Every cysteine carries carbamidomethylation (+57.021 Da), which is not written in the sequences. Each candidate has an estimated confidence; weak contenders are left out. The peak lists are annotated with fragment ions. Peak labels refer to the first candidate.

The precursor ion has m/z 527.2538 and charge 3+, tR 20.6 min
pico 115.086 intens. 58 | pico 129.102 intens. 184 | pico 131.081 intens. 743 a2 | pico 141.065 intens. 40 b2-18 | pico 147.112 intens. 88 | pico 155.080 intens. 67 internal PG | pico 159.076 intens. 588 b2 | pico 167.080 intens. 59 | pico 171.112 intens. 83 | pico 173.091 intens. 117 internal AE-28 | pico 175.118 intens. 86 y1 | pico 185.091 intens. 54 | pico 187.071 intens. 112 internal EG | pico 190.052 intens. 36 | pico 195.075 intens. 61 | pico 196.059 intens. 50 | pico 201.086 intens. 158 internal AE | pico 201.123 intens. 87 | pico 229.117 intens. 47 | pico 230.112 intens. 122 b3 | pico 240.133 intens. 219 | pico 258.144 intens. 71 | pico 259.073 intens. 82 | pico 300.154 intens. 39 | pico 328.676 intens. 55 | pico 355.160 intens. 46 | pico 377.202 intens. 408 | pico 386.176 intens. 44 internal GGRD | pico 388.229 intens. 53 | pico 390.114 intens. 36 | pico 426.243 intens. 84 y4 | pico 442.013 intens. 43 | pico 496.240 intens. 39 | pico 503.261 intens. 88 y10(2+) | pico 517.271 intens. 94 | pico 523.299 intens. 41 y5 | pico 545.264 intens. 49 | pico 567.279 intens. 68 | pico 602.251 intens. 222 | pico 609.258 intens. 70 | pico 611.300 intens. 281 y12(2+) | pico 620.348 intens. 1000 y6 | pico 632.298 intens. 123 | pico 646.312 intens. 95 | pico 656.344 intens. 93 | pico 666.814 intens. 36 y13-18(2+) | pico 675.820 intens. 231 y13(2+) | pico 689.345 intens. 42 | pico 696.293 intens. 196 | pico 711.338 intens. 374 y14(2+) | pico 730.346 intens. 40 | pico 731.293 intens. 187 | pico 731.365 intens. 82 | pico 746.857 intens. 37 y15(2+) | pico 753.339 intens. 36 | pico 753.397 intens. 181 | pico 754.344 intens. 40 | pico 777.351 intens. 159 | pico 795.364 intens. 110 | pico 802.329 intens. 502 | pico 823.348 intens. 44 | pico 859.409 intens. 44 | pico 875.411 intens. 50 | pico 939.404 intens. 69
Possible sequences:
  SAAESEGGRDPPPGPR - 0.99
PTMs: none | Elemental formula: C64H102N22O25 | Mass error: +0.6 ppm | Source protein: Ubiquitin carboxyl-terminal hydrolase (USP5, A0A671YHY2) | Protein positions: 772-787 | Protein's organism: Sparus aurata

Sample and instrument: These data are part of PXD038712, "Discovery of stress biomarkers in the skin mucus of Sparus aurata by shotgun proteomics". The sample under study is from Sparus aurata. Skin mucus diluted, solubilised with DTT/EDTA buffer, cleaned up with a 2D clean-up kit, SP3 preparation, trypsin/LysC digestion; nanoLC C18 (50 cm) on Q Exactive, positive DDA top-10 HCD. Conditions of this sample: material: skin mucus; treatment: hypoxia. Protease: trypsin. The data come from Q Exactive.